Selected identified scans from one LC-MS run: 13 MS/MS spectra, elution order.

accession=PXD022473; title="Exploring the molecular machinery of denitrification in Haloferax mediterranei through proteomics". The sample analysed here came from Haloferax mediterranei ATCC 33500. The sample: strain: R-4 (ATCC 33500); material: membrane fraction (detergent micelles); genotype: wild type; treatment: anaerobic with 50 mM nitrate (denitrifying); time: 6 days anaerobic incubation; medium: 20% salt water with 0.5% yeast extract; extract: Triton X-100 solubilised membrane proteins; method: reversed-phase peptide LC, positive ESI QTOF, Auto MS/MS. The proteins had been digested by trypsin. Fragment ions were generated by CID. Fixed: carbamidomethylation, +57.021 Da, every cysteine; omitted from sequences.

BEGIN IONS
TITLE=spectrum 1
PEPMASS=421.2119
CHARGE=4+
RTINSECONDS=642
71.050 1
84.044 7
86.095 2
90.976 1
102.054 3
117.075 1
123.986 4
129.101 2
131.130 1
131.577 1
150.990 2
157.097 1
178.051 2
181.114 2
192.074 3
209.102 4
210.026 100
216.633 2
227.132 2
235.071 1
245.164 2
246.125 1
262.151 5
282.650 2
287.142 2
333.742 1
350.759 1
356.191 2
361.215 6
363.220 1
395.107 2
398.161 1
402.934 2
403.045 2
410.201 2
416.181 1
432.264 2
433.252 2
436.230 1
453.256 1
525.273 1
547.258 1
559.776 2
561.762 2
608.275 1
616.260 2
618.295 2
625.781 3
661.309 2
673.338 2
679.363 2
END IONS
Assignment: AHVQQAAKDGDEAVSR
Confidence: 90%
Interpreted peaks: Imm-E-H2O = 84.044 | y3 = 361.215 | y2 = 262.151 | b2 = 209.102 | Imm-E = 102.054 | b12²⁺ = 625.781 | y4²⁺ = 216.633 | y3²⁺ = 181.114 | y4 = 432.264 | y11²⁺ = 559.776 | b13²⁺ = 661.309 | b5²⁺ = 282.650 | b6-NH3 = 618.295 | y8-NH3²⁺ = 416.181 | b5-NH3 = 547.258 | b4 = 436.230 | y2²⁺ = 131.577

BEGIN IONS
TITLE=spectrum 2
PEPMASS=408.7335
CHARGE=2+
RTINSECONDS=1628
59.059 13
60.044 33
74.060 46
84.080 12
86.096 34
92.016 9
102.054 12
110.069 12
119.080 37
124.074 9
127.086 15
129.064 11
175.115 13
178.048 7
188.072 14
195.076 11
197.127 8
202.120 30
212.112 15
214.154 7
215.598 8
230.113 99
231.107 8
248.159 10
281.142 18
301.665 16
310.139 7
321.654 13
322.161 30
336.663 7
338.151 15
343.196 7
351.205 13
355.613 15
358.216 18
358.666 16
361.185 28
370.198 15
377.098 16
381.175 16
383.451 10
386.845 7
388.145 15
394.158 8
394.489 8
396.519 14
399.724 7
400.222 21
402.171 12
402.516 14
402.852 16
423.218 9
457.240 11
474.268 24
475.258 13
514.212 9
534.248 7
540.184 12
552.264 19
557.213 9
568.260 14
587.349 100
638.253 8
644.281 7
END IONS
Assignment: TQLLADR
Confidence: 90%
Interpreted peaks: y5 = 587.349 | b2 = 230.113 | a1 = 74.060 | Imm-L/I = 86.096 | a2 = 202.120 | y3 = 361.185 | y4 = 474.268 | prec-NH3²⁺ = 400.222 | y4-NH3 = 457.240 | b3 = 343.196 | prec-H2O²⁺ = 399.724

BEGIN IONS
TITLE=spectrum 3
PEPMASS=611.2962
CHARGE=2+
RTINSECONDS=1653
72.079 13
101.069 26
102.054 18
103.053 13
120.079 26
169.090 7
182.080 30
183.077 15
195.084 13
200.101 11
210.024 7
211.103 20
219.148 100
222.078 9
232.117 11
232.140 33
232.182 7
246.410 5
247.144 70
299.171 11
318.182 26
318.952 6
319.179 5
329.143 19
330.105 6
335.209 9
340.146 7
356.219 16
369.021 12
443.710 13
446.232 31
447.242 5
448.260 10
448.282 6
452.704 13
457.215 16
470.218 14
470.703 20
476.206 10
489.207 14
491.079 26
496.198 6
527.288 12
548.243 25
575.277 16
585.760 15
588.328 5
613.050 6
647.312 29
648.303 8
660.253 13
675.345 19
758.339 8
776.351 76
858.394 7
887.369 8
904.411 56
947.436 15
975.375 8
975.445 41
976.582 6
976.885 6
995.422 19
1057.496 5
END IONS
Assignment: FVAQEVSNDGR
Confidence: 99%
Interpreted peaks: a2 = 219.148 | y7 = 776.351 | b2 = 247.144 | y8 = 904.411 | y9 = 975.445 | y2 = 232.140 | b4 = 446.232 | y6 = 647.312 | Imm-F = 120.079 | b3 = 318.182 | y5 = 548.243 | internal AQE = 329.143 | Imm-E = 102.054 | b5 = 575.277 | Imm-V = 72.079 | y8²⁺ = 452.704 | y8-H2O²⁺ = 443.710 | internal VAQ = 299.171 | internal AQ = 200.101 | y8-NH3 = 887.369 | y7-H2O = 758.339 | b8-NH3 = 858.394 | y10-NH3 = 1057.496

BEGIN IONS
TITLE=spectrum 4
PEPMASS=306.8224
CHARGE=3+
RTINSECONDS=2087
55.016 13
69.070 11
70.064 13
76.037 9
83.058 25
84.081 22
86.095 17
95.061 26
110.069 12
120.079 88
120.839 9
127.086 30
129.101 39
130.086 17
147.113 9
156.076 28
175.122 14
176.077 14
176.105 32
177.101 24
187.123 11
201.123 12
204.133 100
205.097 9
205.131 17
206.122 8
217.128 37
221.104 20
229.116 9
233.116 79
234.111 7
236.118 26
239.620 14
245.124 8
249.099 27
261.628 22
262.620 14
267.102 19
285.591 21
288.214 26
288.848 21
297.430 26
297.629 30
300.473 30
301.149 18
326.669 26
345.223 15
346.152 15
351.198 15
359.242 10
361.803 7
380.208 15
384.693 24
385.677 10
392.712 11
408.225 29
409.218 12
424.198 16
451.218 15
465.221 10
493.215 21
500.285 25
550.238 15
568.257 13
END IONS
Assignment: EHPFGFGK
Confidence: 98%
Interpreted peaks: y2 = 204.133 | Imm-F = 120.079 | y1-H2O = 129.101 | y3²⁺ = 176.105 | y4 = 408.225 | b2-H2O = 249.099 | Imm-K-NH3 = 84.081 | b4-H2O = 493.215 | prec-NH3³⁺ = 301.149 | y1-NH3 = 130.086 | b5-H2O = 550.238 | b3-H2O = 346.152 | y3 = 351.198 | b5 = 568.257 | Imm-P = 70.064 | Imm-H = 110.069 | y1 = 147.113

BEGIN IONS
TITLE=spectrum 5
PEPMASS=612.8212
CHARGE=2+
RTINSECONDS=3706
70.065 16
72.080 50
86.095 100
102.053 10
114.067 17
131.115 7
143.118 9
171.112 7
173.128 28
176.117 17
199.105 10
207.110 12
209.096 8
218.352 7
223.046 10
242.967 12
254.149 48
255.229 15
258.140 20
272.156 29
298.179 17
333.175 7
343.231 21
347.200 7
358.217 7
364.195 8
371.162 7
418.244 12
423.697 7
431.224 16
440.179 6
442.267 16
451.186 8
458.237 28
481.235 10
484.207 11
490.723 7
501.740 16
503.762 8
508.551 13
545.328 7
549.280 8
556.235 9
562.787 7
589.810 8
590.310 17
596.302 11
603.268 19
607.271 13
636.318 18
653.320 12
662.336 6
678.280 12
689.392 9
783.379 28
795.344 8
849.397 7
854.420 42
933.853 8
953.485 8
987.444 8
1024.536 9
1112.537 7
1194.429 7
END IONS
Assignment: IGTGLCYNKAK
Confidence: 90%
Interpreted peaks: Imm-L/I = 86.095 | b3-H2O = 254.149 | y6 = 783.379 | b5 = 442.267 | a2 = 143.118 | y8 = 953.485 | b2 = 171.112

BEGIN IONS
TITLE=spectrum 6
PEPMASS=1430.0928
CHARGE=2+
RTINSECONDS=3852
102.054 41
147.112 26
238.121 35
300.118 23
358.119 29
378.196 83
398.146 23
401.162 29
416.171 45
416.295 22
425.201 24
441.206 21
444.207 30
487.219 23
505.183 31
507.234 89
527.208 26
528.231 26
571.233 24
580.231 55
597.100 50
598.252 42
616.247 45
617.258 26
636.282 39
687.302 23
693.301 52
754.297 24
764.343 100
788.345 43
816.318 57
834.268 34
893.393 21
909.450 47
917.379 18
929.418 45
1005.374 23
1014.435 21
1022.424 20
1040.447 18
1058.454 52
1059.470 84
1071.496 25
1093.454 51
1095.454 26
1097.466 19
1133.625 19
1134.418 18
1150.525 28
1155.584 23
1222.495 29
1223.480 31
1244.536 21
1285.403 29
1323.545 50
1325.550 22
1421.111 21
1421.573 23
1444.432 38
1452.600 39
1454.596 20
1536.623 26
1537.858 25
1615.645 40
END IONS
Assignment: GGETAAEAELEGEYETEAEEAGEESGSK
Confidence: 99%
Interpreted peaks: y8 = 764.343 | y5 = 507.234 | y4 = 378.196 | b9 = 816.318 | y7 = 693.301 | b11 = 1058.454 | y11 = 1093.454 | y13 = 1323.545 | b10 = 929.418 | b7 = 616.247 | b5 = 416.171 | b7-H2O = 598.252 | Imm-E = 102.054 | y15 = 1615.645 | y6 = 636.282 | y14 = 1452.600 | internal AEAE = 401.162 | y12 = 1222.495 | b15 = 1536.623 | y1 = 147.112 | b6 = 487.219 | prec-NH3²⁺ = 1421.573 | b8 = 687.302 | prec-H2O²⁺ = 1421.111 | b13 = 1244.536 | y9 = 893.393 | y10 = 1022.424 | b12-H2O = 1097.466 | b11-H2O = 1040.447

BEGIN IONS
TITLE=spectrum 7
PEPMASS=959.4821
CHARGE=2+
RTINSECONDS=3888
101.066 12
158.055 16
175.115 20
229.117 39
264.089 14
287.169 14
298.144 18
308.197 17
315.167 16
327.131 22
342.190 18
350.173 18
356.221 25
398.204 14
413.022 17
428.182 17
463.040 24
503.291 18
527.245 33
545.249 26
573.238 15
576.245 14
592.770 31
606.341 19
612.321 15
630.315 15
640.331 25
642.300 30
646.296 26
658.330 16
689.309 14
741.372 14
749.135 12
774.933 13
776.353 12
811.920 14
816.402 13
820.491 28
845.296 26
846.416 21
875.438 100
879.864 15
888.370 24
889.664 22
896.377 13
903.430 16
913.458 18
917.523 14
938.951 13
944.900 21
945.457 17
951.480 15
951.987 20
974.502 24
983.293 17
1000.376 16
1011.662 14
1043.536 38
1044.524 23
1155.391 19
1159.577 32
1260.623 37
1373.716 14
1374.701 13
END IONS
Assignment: VESGATLTGQVPGDANVFR
Confidence: 90%
Interpreted peaks: y8 = 875.438 | b2 = 229.117 | b11 = 1043.536 | y12 = 1260.623 | b6-H2O = 527.245 | y11 = 1159.577 | b6 = 545.249 | b7-H2O = 640.331 | y9 = 974.502 | y5 = 606.341 | b3-H2O = 298.144 | b7 = 658.330 | y13 = 1373.716 | b8-H2O = 741.372 | b9 = 816.402

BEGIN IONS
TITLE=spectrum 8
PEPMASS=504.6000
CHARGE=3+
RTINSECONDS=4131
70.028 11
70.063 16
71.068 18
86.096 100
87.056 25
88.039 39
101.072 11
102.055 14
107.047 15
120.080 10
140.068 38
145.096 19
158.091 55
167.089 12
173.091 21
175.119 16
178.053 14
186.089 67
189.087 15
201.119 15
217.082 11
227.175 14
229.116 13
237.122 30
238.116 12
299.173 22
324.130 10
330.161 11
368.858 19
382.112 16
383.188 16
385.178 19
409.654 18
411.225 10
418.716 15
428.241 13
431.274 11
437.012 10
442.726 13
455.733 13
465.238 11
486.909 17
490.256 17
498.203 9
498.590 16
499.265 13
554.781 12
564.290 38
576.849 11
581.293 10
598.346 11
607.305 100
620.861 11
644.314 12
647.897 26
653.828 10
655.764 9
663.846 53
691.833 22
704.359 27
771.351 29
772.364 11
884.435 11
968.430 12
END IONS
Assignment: NAISELLDSGHEVK
Confidence: 90%
Interpreted peaks: y11²⁺ = 607.305 | Imm-L/I = 86.096 | b2 = 186.089 | a2 = 158.091 | y12²⁺ = 663.846 | Imm-D = 88.039 | y7 = 771.351 | a1 = 87.056 | b3 = 299.173 | y9-H2O²⁺ = 490.256 | prec-H2O³⁺ = 498.590 | internal SE-CO = 189.087 | Imm-E = 102.055 | internal LL = 227.175 | y8²⁺ = 442.726 | y9²⁺ = 499.265 | internal LD = 229.116 | y10-H2O²⁺ = 554.781 | internal SE = 217.082 | y8 = 884.435 | internal GHE = 324.130

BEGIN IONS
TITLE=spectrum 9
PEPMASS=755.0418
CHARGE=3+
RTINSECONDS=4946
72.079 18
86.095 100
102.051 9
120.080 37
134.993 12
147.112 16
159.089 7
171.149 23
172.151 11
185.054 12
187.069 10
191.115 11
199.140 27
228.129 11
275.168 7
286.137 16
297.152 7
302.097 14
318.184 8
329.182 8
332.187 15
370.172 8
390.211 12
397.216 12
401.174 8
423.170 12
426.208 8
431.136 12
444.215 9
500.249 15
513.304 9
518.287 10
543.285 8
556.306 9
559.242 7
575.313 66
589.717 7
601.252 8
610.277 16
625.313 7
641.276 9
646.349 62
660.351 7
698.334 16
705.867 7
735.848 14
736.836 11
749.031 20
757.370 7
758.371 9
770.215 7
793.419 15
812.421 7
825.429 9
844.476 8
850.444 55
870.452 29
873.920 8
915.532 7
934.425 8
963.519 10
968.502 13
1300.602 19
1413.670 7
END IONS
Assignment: VVSNLEDIEADDLGFAGSVGQK
Confidence: 99%
Interpreted peaks: Imm-L/I = 86.095 | y6 = 575.313 | y7 = 646.349 | y9 = 850.444 | Imm-F = 120.080 | b8 = 870.452 | a2 = 171.149 | prec-H2O³⁺ = 749.031 | b12 = 1300.602 | Imm-V = 72.079 | internal DLG = 286.137 | y1 = 147.112 | y8 = 793.419 | y3 = 332.187 | internal ADD = 302.097 | internal EADD = 431.136 | y8²⁺ = 397.216 | y10 = 963.519 | y5 = 518.287 | internal AD = 187.069 | b5 = 513.304 | b6-NH3 = 625.313 | b13 = 1413.670 | b7 = 757.370 | y2 = 275.168

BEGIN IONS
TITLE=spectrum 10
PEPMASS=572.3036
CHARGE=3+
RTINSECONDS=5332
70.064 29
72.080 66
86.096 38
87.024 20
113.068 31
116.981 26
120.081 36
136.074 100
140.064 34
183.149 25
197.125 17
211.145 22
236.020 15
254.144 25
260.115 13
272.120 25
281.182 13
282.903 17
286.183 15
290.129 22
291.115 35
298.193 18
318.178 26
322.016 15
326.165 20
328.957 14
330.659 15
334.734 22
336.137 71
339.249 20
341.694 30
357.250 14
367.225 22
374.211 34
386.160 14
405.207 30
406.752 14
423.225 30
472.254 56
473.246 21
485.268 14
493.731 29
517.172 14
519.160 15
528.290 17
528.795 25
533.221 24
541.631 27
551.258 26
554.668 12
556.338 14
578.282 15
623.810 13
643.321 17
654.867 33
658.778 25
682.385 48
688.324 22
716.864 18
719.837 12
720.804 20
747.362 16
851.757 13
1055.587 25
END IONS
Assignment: GMFAPGVPLYPLPGNGK
Confidence: 90%
Interpreted peaks: Imm-Y = 136.074 | b3 = 336.137 | Imm-V = 72.080 | y5 = 472.254 | y7 = 682.385 | Imm-L/I = 86.096 | Imm-F = 120.081 | y13²⁺ = 654.867 | y7²⁺ = 341.694 | y8²⁺ = 423.225 | Imm-P = 70.064 | y3 = 318.178 | y10 = 1055.587 | y10²⁺ = 528.290

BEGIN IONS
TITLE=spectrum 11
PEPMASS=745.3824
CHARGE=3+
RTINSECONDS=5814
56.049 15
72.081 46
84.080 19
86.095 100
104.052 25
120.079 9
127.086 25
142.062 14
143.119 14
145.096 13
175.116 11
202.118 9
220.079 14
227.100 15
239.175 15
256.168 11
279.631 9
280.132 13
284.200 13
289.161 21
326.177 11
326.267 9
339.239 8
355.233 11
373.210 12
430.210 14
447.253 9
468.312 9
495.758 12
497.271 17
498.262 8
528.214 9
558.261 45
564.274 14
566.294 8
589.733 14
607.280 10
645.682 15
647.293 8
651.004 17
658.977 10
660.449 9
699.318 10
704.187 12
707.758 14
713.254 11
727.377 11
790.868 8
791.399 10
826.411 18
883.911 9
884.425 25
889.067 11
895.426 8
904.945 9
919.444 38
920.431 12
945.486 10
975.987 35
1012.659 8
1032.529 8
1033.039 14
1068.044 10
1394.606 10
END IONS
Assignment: VAILADAQNLYHTAQSLYSR
Confidence: 90%
Interpreted peaks: Imm-L/I = 86.095 | Imm-V = 72.081 | y16²⁺ = 919.444 | y17²⁺ = 975.987 | y14²⁺ = 826.411 | y18²⁺ isotope = 1033.039 | a2 = 143.119 | b3 = 284.200 | y1 = 175.116 | y19²⁺ = 1068.044 | y15²⁺ = 883.911 | b5 = 468.312 | y18²⁺ = 1032.529

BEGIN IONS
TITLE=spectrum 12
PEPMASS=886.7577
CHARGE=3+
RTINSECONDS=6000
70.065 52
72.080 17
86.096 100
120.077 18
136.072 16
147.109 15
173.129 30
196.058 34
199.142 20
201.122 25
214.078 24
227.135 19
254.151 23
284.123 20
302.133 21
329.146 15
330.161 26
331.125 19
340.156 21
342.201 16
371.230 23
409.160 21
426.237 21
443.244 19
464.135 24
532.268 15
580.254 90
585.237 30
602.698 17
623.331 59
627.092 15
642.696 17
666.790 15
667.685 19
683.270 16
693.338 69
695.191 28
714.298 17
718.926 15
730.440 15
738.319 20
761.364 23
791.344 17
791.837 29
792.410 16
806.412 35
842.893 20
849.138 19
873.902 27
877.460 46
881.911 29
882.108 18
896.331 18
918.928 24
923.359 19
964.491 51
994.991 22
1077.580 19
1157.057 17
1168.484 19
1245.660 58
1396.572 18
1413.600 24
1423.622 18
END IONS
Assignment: TVELDDDNGPELDPALSALLSCGTR
Confidence: 90%
Interpreted peaks: Imm-L/I = 86.096 | y5 = 580.254 | y6 = 693.338 | y12²⁺ = 623.331 | y12 = 1245.660 | Imm-P = 70.065 | y9 = 964.491 | y8 = 877.460 | y7 = 806.412 | a2 = 173.129 | b3 = 330.161 | b2 = 201.122 | b13 = 1413.600 | internal GPE = 284.123 | y10 = 1077.580 | b4 = 443.244 | b11-NH3 = 1168.484 | b13-NH3 = 1396.572 | Imm-V = 72.080 | internal VEL = 342.201

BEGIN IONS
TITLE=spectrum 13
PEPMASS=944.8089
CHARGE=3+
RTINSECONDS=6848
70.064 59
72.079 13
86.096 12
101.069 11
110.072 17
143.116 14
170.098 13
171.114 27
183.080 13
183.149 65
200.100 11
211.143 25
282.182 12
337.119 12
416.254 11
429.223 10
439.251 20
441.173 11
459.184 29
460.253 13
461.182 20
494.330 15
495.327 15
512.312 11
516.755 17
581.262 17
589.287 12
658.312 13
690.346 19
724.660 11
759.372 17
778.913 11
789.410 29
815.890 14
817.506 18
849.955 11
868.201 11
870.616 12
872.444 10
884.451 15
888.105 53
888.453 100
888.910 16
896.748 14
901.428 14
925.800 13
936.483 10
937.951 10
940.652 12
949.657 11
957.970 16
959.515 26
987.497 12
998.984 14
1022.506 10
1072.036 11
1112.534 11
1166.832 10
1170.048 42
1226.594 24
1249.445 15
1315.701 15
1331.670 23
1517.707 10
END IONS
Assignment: GLPILDLDMPHIPGSDMAGIVTEVGER
Confidence: 90%
Interpreted peaks: Imm-P = 70.064 | y22²⁺ = 1170.048 | y7 = 789.410 | b2 = 171.114 | y9 = 959.515 | y23²⁺ = 1226.594 | y25²⁺ = 1331.670 | y6 = 690.346 | Imm-H = 110.072 | y15²⁺ = 759.372 | y17²⁺ = 884.451 | b12 = 1315.701 | b5 = 494.330 | a2 = 143.116 | Imm-V = 72.079 | y4 = 460.253 | y26³⁺ = 925.800 | y5 = 589.287 | Imm-L/I = 86.096 | b21²⁺ = 1072.036 | b15²⁺ = 778.913 | y21²⁺ = 1112.534 | y15 = 1517.707 | b20²⁺ = 1022.506